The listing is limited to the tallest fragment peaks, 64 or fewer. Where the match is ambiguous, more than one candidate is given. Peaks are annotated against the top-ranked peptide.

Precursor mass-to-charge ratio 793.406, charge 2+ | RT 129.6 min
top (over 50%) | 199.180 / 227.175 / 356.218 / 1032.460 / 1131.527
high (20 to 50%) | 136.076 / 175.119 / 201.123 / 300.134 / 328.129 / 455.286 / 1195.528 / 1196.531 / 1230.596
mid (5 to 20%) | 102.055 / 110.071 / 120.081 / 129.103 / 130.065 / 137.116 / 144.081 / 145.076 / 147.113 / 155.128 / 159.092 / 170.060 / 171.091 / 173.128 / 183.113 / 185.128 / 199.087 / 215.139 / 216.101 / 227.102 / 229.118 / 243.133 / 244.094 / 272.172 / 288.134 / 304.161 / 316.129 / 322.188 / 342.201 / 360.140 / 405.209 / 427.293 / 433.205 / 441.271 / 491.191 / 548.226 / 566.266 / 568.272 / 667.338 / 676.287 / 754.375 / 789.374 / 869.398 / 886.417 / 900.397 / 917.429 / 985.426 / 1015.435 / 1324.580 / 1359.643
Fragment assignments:
175.119  y1
304.161  y2
433.205  y3
548.226  y4
676.287  y5
789.374  y6
917.429  y7
1032.460  y8
1131.527  y9
566.266  y9++
1230.596  y10
1359.643  y11
227.175  b2
356.218  b3
455.286  b4
900.397  y7-NH3
1015.435  y8-NH3
199.180  a2
427.293  a4
201.123  EV-CO internal
215.139  LE-CO internal
229.118  EV internal
243.133  LE internal
244.094  N(+0.98)Q internal
342.201  LEV internal
441.271  LEVV internal
102.055  imm E
Assignment: ILEVVN(+0.98)QIQDEER, probability 98%
Elemental formula: C67H112N18O26
Calculated monoisotopic mass: 1584.7995 Da
Matched intensity: 58%
From protein: Endonuclease domain-containing 1 protein (ENDOD1, O94919)
Precursor neutral mass: 1584.797 Da
Order not fixed by the main ion series: none

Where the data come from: The sample material stems from Homo sapiens. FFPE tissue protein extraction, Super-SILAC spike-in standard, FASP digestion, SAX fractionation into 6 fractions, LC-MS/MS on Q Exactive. Sample conditions: material: prostate tissue (FFPE); method: Super-SILAC spike-in, Q Exactive; extract: whole cell protein extract, FASP, SAX fractionated. The digest was prepared with trypsin. Tandem mass spectra were obtained by HCD.